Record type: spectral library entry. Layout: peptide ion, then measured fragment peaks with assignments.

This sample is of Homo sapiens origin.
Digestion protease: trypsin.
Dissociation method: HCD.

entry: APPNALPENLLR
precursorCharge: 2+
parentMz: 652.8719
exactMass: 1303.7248
peakList:
  - [100.113, 5]
  - [101.072, 4]
  - [110.072, 9]
  - [115.087, 5]
  - [120.081, 4]
  - [129.066, 4]
  - [130.066, 4]
  - [136.076, 3]
  - [141.103, 77, "a2"]
  - [143.082, 5]
  - [146.093, 3]
  - [157.134, 2, "int AL-CO"]
  - [159.092, 2]
  - [169.098, 45, "b2"]
  - [175.119, 11, "y1"]
  - [178.053, 3]
  - [185.129, 3, "int AL"]
  - [186.087, 3, "int NA"]
  - [195.113, 2, "int PP"]
  - [210.026, 3]
  - [212.103, 8, "int PN"]
  - [227.082, 3]
  - [240.098, 5]
  - [257.125, 3]
  - [266.150, 3, "b3"]
  - [283.140, 11, "int PNA"]
  - [309.156, 4, "int PPN"]
  - [322.188, 2]
  - [351.203, 2]
  - [352.199, 2, "a4"]
  - [368.229, 3]
  - [380.193, 8, "b4"]
  - [396.225, 6, "int PNAL"]
  - [423.236, 3, "a5"]
  - [434.204, 3, "b5-NH3"]
  - [447.256, 5]
  - [450.248, 4]
  - [451.231, 8, "b5"]
  - [493.278, 8, "int PPNAL"]
  - [515.331, 4, "y4"]
  - [519.294, 2]
  - [536.320, 6, "a6"]
  - [547.288, 4, "b6-NH3"]
  - [549.316, 6]
  - [564.316, 15, "b6"]
  - [568.826, 6, "y10^2"]
  - [609.340, 2]
  - [617.353, 44, "y11^2"]
  - [633.337, 2]
  - [648.384, 5]
  - [690.358, 3]
  - [735.416, 2]
  - [741.427, 71, "y6"]
  - [777.390, 8]
  - [792.438, 8]
  - [854.511, 20, "y7"]
  - [907.465, 11]
  - [914.975, 2]
  - [925.549, 13, "y8"]
  - [1039.590, 10, "y9"]
  - [1092.545, 3]
  - [1119.617, 3, "y10-NH3"]
  - [1136.645, 100, "y10"]
  - [1163.584, 5]
Conf.: 0.99

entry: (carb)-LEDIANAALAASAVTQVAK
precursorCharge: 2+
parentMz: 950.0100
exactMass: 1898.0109
peakList:
  - [120.081, 13]
  - [129.102, 12, "a1"]
  - [136.076, 3]
  - [147.113, 8, "y1"]
  - [157.097, 23, "b1"]
  - [175.119, 11]
  - [201.123, 9, "y2-NH3"]
  - [218.150, 10, "y2"]
  - [226.118, 3]
  - [229.118, 4, "int DI"]
  - [229.154, 9]
  - [245.076, 4, "int ED"]
  - [286.139, 12, "b2"]
  - [299.170, 3, "int IAN"]
  - [300.156, 7, "int DIA"]
  - [317.218, 5, "y3"]
  - [329.181, 10, "int VTQ"]
  - [357.176, 4]
  - [358.161, 26, "int EDI"]
  - [370.208, 7, "int IANA"]
  - [400.218, 3, "int AVTQ"]
  - [401.165, 78, "b3"]
  - [441.244, 7]
  - [445.276, 12, "y4"]
  - [486.255, 21, "a4"]
  - [514.250, 50, "b4"]
  - [546.325, 23, "y5"]
  - [558.285, 3]
  - [585.287, 26, "b5"]
  - [596.265, 4]
  - [630.318, 3]
  - [645.392, 14, "y6"]
  - [668.286, 4]
  - [699.330, 8, "b6"]
  - [716.435, 14, "y7"]
  - [727.364, 8]
  - [728.383, 7]
  - [741.393, 3]
  - [750.212, 3]
  - [753.342, 12, "b7-NH3"]
  - [758.717, 3]
  - [770.367, 100, "b7"]
  - [803.460, 34, "y8"]
  - [814.747, 7]
  - [823.250, 16]
  - [824.386, 4]
  - [841.403, 29, "b8"]
  - [845.515, 4]
  - [856.479, 4]
  - [874.500, 44, "y9"]
  - [907.504, 28]
  - [912.497, 3]
  - [933.475, 24]
  - [945.535, 69, "y10"]
  - [954.476, 7]
  - [1058.621, 47, "y11"]
  - [1129.653, 63, "y12"]
  - [1200.692, 19, "y13"]
  - [1297.689, 7]
  - [1314.737, 29, "y14"]
  - [1368.723, 4]
  - [1385.784, 30, "y15"]
  - [1418.722, 3]
  - [1527.796, 3]
Conf.: 0.99

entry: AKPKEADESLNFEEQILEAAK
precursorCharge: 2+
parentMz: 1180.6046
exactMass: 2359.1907
peakList:
  - [129.102, 96, "y1-H2O"]
  - [130.086, 12, "y1-NH3"]
  - [147.113, 24, "y1"]
  - [175.119, 12]
  - [200.139, 26, "b2"]
  - [218.149, 32, "y2"]
  - [226.155, 100, "int KP"]
  - [254.150, 14]
  - [258.108, 24, "int EQ"]
  - [289.186, 61, "y3"]
  - [312.154, 19]
  - [314.171, 14, "int LEA"]
  - [321.108, 16]
  - [337.186, 12, "int PKE-H2O"]
  - [355.197, 35, "int PKE"]
  - [357.176, 15]
  - [360.222, 15]
  - [412.145, 22]
  - [418.229, 59, "y4"]
  - [430.155, 18]
  - [449.165, 35]
  - [491.262, 19]
  - [531.312, 61, "y5"]
  - [541.260, 41, "int PKEAD"]
  - [560.197, 15]
  - [571.344, 49]
  - [578.208, 95]
  - [593.219, 22]
  - [604.346, 15]
  - [625.365, 14, "b6"]
  - [644.396, 21, "y6"]
  - [670.302, 20, "int PKEADE"]
  - [691.291, 37]
  - [730.356, 16, "b13^2"]
  - [740.392, 16, "b7"]
  - [757.335, 17]
  - [759.342, 15]
  - [772.453, 17, "y7"]
  - [794.875, 14, "b14^2"]
  - [803.384, 13]
  - [858.904, 37, "b15^2"]
  - [869.434, 14, "b8"]
  - [870.421, 21]
  - [901.503, 22, "y8"]
  - [915.445, 20, "b16^2"]
  - [984.460, 16]
  - [1030.537, 19, "y9"]
  - [1069.536, 13]
  - [1072.025, 23, "b19^2"]
  - [1081.032, 56, "y19^2"]
  - [1172.087, 14, "precursor-NH3^2"]
  - [1177.605, 20, "y10"]
  - [1183.587, 12, "b11"]
  - [1291.654, 32, "y11"]
  - [1330.665, 12, "b12"]
  - [1404.733, 15, "y12"]
  - [1491.765, 29, "y13"]
  - [1517.671, 20]
  - [1620.811, 24, "y14"]
  - [1630.748, 13]
  - [1631.754, 14]
  - [1735.826, 14, "y15"]
  - [1806.860, 19, "y16"]
  - [1936.925, 13]
Conf.: 0.99